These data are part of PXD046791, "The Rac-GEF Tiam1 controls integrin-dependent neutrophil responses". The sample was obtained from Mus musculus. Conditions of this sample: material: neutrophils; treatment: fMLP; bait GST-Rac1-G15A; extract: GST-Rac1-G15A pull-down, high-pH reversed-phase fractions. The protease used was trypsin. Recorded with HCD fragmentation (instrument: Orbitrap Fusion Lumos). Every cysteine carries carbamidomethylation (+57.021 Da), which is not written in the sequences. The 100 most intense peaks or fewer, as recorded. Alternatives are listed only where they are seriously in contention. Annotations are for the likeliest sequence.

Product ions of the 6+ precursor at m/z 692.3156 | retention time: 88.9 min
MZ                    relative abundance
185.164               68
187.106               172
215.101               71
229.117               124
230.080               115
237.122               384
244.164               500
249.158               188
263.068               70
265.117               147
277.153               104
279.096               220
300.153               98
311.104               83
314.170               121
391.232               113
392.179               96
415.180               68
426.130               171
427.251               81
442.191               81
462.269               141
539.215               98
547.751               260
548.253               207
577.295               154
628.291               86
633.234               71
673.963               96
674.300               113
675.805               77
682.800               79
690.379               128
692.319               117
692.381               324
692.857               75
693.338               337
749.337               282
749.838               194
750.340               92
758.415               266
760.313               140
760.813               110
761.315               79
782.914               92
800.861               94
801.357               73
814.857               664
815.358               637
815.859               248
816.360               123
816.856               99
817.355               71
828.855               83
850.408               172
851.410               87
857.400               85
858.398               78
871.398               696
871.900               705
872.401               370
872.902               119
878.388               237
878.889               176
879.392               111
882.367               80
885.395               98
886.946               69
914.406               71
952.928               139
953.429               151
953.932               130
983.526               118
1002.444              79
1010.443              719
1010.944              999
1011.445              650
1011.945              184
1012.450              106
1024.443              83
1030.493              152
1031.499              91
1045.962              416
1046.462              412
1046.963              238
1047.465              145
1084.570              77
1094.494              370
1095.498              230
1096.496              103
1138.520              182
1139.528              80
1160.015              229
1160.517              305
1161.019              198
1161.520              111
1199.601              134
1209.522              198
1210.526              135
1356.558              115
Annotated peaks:
* 1010.944 = b17++ isotope
* 1010.443 = b17++
* 871.900 = b15++ isotope
* 871.398 = b15++
* 814.857 = b14++
* 1011.445 = b17++ 2nd isotope
* 815.358 = b14++ isotope
* 244.164 = y2
* 1045.962 = b18++
* 1046.462 = b18++ isotope
* 237.122 = a2
* 872.401 = b15++ 2nd isotope
* 1094.494 = y9
* 1160.517 = b20++ isotope
* 749.337 = b13++
* 547.751 = y9++
* 815.859 = b14++ 2nd isotope
* 1046.963 = b18++ 2nd isotope
* 1095.498 = y9 isotope
* 1160.015 = b20++
* 279.096 = int(YD)
* 548.253 = y9++ isotope
* 1209.522 = y10
* 1161.019 = b20++ 2nd isotope
* 749.838 = b13++ isotope
* 249.158 = int(YL-CO)
* 1011.945 = b17++ 3rd isotope
* 1138.520 = b10
* 850.408 = y7
* 187.106 = int(DV-CO)
* 426.130 = int(YM[Oxidation]D)
* 577.295 = y5
* 1030.493 = y9-CH4SO
* 953.429 = b16++ isotope
* 265.117 = b2
* 1047.465 = b18++ 3rd isotope
* 462.269 = y4
* 760.313 = y12++
* 952.928 = b16++
* 1210.526 = y10 isotope
* 953.932 = b16++ 2nd isotope
* 690.379 = y6
* 229.117 = int(LD)
* 816.360 = b14++ 3rd isotope
* 314.170 = int(DVV)
* 872.902 = b15++ 3rd isotope
* 692.319 = precursor^6
* 1356.558 = y11
* 674.300 = b17+++ isotope
* 391.232 = y3
* 1161.520 = b20++ 3rd isotope
* 760.813 = y12++ isotope
* 277.153 = int(YL)
* 1096.496 = y9 2nd isotope
* 300.153 = int(DAL)
* 539.215 = int(LYM[Oxidation]D)
* 392.179 = int(LYD)
* 673.963 = b17+++
* 750.340 = b13++ 2nd isotope
* 1031.499 = y9-CH4SO isotope
* 851.410 = y7 isotope
* 311.104 = int(YM[Oxidation])
* 427.251 = int(LDVV)
* 1139.528 = b10 isotope
* 761.315 = y12++ 2nd isotope
* 675.805 = b12++
* 215.101 = int(DV)
* 633.234 = int(PM[Oxidation]CLD)
* 263.068 = int(M[Oxidation]D)
* 415.180 = int(DALD)
Top candidate: TYLNGDHVTHPDFMLYDALDVVLYM[Oxidation]DPM[Oxidation]CLDAFPK
Match probability: 99%
Modified residues: oxidation on M25 and oxidation on M28
Calculated mass: 4147.8716 Da
Error: -5.2 ppm
Share of listed intensity explained: 82%
Bond coverage: 20 of 34
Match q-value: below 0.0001
Neutral mass: 4147.850 Da